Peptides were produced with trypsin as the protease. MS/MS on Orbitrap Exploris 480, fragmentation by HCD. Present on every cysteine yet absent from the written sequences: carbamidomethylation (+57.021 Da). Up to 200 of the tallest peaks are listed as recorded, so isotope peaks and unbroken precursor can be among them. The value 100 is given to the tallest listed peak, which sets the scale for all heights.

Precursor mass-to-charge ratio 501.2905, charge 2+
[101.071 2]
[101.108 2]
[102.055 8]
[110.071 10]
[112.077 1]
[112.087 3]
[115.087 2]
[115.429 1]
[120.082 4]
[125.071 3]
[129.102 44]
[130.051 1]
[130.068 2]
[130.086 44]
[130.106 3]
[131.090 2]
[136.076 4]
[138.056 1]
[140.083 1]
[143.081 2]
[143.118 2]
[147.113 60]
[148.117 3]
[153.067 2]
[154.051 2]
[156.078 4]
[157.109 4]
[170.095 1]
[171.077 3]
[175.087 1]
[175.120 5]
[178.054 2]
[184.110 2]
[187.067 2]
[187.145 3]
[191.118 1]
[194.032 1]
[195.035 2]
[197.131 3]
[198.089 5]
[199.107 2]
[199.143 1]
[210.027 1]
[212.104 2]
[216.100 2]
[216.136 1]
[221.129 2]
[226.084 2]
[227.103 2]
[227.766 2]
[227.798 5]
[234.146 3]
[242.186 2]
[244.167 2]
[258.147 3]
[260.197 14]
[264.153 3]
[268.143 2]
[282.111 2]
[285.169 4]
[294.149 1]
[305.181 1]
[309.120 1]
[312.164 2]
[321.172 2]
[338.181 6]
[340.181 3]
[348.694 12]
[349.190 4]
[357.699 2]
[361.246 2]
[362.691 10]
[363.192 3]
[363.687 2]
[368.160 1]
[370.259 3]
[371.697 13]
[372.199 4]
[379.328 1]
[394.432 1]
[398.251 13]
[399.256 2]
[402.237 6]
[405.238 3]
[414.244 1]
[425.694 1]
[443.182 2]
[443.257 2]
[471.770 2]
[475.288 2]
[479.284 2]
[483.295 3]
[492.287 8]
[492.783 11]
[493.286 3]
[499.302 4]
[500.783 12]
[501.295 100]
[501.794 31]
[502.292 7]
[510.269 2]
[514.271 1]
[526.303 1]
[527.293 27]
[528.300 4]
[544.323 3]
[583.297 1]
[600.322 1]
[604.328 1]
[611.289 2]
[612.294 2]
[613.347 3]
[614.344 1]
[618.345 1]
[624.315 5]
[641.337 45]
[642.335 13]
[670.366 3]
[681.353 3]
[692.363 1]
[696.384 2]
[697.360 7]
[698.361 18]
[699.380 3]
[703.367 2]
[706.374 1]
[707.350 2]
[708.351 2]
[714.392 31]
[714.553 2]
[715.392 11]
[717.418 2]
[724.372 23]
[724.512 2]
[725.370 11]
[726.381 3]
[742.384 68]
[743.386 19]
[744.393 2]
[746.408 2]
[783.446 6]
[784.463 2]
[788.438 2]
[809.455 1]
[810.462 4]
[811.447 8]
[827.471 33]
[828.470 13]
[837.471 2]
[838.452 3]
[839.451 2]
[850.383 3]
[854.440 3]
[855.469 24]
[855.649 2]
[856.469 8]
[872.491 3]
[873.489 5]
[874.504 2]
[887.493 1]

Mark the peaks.
- y1, 147.11
- y2, 260.20
- y3, 361.25
- y4, 475.29
- y5, 604.33
- y6, 717.42
- b2, 285.17
- b3, 398.25
- b4, 527.29
- b4^2, 264.15
- b5, 641.34
- b5^2, 321.17
- b6, 742.38
- b6^2, 371.70
- b7, 855.47
- y1-H2O, 129.10
- y1-NH3, 130.09
- y2-H2O, 242.19
- y7-H2O, 827.47
- b2-NH3, 268.14
- b4-NH3, 510.27
- b5-NH3, 624.32
- b5-H2O^2, 312.16
- b6-H2O, 724.37
- b6-H2O^2, 362.69
- a3, 370.26
- a4, 499.30
- a6, 714.39
- prec-H2O^2, 492.29
- prec-NH3^2, 492.78
- prec^2, 501.30
- internal-NT-H2O, 198.09
- internal-NT, 216.10
- imm. Q, 101.07
- imm. K, 101.11
- imm. E, 102.06
- imm. R-NH3, 112.09
- y1-NH3+i, 131.09
- y1+i, 148.12
- b6-H2O^2+i, 363.19
- b6^2+i, 372.20
- b3+i, 399.26
- prec-NH3^2+i, 493.29
- prec^2+i, 501.79
- prec^2+2i, 502.29
- b4+i, 528.30
- b5+i, 642.34
- a6+i, 715.39
- b6-H2O+i, 725.37
- b6+i, 743.39
- b6+2i, 744.39
- y7-H2O+i, 828.47
- b7+i, 856.47

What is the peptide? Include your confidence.
RQIENTLK
Confidence: near certain, 99%
Alternatives: none close

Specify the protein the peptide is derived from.
Laminin subunit alpha-2 (Lama2, Q60675), residues 1822 to 1829.

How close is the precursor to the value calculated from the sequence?
The theoretical value, m/z 501.2905, yields a relative error of -0.1 ppm.

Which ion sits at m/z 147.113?
The m/z 147.113 peak is y1, meaning the last residue (K), charge 1+.